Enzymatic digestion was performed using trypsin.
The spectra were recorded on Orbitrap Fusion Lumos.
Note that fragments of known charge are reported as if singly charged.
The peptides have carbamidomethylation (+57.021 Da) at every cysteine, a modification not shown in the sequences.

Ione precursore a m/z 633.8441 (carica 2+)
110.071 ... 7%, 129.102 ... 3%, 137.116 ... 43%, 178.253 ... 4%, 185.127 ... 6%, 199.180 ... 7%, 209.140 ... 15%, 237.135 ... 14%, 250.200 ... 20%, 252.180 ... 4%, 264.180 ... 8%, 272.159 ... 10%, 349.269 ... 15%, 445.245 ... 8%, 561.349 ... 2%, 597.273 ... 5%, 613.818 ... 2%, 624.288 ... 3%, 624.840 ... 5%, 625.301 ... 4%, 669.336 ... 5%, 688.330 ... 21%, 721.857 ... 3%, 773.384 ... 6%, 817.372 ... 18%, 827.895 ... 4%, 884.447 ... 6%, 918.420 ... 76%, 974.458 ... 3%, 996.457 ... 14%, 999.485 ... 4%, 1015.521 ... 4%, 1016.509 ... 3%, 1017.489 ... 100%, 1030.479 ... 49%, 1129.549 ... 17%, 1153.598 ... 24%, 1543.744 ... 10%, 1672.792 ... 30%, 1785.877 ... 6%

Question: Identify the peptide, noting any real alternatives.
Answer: LK[Label:13C(6)15N(2)]VTEGGEPYR[Label:13C(6)15N(4)] (confidence 99%)

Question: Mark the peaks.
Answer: y1 185.127; b2 250.200; b3 349.269; y3 445.245; b5-H2O 561.349; prec-H2O(2+) 624.840; y6 688.330; y7 817.372; y8 918.420; y9-H2O 999.485; y9 1017.489; y10 1153.598

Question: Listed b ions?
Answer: b2 and b3.

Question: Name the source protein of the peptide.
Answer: Neutral alpha-glucosidase AB (GANAB, Q14697), residues 268 to 278.

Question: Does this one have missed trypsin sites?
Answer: Count: 0.

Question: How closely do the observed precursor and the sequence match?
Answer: Calculated m/z 633.8440 implies an error of +0.1 ppm.